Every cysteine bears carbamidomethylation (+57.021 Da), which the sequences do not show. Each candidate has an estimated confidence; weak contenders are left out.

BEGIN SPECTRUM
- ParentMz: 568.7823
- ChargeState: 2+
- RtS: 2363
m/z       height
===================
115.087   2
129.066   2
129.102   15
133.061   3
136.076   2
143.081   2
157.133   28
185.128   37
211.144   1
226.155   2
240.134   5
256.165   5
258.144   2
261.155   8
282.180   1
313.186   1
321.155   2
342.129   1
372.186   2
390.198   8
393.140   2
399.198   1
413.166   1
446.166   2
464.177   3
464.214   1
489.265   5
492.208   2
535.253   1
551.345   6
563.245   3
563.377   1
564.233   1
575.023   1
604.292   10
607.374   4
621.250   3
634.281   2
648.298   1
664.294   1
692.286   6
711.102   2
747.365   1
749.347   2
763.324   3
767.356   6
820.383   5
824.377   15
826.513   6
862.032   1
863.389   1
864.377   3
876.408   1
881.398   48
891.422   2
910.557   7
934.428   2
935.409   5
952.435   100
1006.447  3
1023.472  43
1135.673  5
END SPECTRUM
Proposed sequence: LAAGGYDVEKN
Confidence: very high
Modifications: none; Chemical formula: C49H77N13O18; Calculated mass: 1135.5510 Da; Error: -0.8 ppm; Organism: Homo sapiens; Measured neutral mass: 1135.550 Da; Order not fixed by the main ion series: none
Matched peaks: 115.087: int. AA-CO, 129.066: int. AG, 133.061: y1, 136.076: imm. Y, 143.081: int. AA, 157.133: a2, 185.128: b2, 240.134: int. EK-H2O, 256.165: b3, 258.144: int. EK, 261.155: y2, 313.186: b4, 372.186: y3-H2O, 390.198: y3, 393.140: int. GGYD, 489.265: y4, 604.292: y5, 648.298: b7, 747.365: b8, 749.347: y6-H2O, 767.356: y6, 824.377: y7, 863.389: y8-H2O, 864.377: y8-NH3, 876.408: b9, 881.398: y8, 934.428: y9-H2O, 935.409: y9-NH3, 952.435: y9, 1006.447: y10-NH3, 1023.472: y10

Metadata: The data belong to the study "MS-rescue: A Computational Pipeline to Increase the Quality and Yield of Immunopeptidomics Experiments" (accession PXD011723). Species: Homo sapiens. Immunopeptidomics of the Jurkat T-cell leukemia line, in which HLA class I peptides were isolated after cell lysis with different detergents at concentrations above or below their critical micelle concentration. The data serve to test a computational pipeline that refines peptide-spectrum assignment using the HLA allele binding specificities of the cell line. Conditions of this sample: strain: Jurkat; material: cells; health: T-cell acute lymphoblastic leukemia; treatment: lysis with sodium deoxycholate; dose: 0.25% (w/v); extract: HLA class I immunoprecipitation (W6/32); fraction: pooled odd fractions. Take into account that no protease digestion was applied to these peptides. Recorded on Orbitrap Fusion Lumos.